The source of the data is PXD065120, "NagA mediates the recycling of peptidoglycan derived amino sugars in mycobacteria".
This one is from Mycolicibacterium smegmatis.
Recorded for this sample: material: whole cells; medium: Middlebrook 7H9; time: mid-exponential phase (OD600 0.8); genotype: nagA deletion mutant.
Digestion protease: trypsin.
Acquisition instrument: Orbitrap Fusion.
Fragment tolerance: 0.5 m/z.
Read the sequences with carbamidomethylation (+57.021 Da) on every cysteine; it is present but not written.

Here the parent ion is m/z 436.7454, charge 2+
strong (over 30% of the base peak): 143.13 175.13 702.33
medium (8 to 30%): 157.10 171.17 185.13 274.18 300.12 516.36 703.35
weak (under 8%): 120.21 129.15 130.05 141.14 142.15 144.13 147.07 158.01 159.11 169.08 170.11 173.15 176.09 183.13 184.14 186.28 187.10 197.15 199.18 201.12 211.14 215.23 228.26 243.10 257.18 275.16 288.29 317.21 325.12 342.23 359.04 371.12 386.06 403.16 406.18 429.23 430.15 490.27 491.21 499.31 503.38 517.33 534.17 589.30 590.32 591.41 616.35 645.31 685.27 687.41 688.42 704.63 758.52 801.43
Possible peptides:
1. AVGELEVR	99%
PTMs: none; Precursor mass error: -0.1 ppm; Explained intensity: 64%; Bonds covered: 7 of 7; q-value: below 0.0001; Precursor neutral mass: 871.476 Da; Order taken from the database: none
Peak identities: [(143.13, "a2"), (157.10, "y1-18"), (171.17, "b2"), (175.13, "y1"), (228.26, "b3"), (257.18, "y2-17"), (274.18, "y2"), (403.16, "y3"), (499.31, "y4-17"), (516.36, "y4"), (517.33, "y4+i"), (645.31, "y5"), (702.33, "y6"), (703.35, "y6+i"), (801.43, "y7")]